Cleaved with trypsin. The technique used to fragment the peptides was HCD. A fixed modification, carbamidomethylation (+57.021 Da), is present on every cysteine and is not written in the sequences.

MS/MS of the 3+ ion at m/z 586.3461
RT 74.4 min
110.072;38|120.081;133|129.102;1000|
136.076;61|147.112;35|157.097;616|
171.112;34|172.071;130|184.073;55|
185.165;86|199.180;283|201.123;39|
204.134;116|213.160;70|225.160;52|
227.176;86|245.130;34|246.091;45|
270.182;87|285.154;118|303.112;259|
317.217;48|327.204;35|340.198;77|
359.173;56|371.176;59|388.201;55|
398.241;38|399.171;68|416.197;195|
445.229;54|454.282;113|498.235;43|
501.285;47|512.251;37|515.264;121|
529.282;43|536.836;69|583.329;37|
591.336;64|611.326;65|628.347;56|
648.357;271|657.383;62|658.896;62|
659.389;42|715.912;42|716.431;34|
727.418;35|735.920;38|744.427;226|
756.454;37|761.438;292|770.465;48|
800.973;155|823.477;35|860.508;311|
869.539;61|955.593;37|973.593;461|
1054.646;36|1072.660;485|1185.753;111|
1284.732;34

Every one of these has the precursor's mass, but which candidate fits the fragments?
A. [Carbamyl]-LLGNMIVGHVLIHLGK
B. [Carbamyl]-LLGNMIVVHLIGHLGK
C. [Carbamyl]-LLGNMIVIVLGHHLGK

C = [Carbamyl]-LLGNMIVIVLGHHLGK.

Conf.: 0.85
Identified fragments:
m/z 110.072: Imm-H
m/z 129.102: a1
m/z 147.112: y1
m/z 157.097: b1
m/z 171.112: int(LG)
m/z 172.071: int(GN)
m/z 185.165: int(IV-CO)
m/z 204.134: y2
m/z 213.160: int(IV)
m/z 245.130: int(MI)
m/z 246.091: int(NM)
m/z 270.182: b2
m/z 285.154: int(LGN)
m/z 303.112: int(GNM)
m/z 317.217: y3
m/z 327.204: b3
m/z 359.173: int(NMI)
m/z 416.197: int(LGNM)
m/z 445.229: int(LGHH)
m/z 454.282: y4
m/z 536.836: y10(2+)
m/z 591.336: y5
m/z 648.357: y6
m/z 658.896: y12(2+)
m/z 715.912: y13(2+)
m/z 735.920: y14-NH3(2+)
m/z 744.427: y14(2+)
m/z 761.438: y7
m/z 800.973: y15(2+)
m/z 860.508: y8
m/z 973.593: y9
m/z 1072.660: y10
m/z 1185.753: y11